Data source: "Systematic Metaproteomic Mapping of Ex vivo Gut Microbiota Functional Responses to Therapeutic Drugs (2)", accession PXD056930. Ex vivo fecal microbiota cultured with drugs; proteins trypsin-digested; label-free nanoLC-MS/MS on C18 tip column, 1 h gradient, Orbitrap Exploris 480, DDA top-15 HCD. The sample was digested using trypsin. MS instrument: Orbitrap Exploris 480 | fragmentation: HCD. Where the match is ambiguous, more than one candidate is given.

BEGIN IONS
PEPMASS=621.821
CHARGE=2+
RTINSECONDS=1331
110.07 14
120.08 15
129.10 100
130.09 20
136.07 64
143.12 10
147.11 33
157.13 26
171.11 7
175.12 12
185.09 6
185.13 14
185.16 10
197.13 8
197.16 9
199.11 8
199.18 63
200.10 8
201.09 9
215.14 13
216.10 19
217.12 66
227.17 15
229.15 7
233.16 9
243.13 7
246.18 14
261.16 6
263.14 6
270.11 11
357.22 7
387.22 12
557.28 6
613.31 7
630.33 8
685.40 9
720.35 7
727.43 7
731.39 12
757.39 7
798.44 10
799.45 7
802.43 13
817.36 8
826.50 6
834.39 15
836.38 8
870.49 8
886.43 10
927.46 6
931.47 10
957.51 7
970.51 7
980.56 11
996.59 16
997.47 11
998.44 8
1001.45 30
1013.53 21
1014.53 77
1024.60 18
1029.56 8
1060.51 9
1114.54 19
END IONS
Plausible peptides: {"KLDEAYNYVK": "99%"}
Elemental formula: C57H87N13O18
Monoisotopic mass: 1241.6292 Da
Bond coverage: 8 of 9
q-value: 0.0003
Neutral mass: 1241.627 Da
Order not fixed by the main ion series: A5-Y6
Ion assignments:
147.11  y1
246.18  y2
757.39  y6
886.43  y7
1001.45  y8
1114.54  y9
357.22  b3
720.35  b6
834.39  b7
129.10  y1-H2O
130.09  y1-NH3
229.15  y2-NH3
817.36  b7-NH3
613.31  p-NH3 2+
136.07  imm(Y)
Likely interfering peptide: ALEEAGAEVEVK, 2+, precursor 622.82. Ions: b2 185.13, y7 731.39, y8 802.43, y9 931.47, y10 1060.51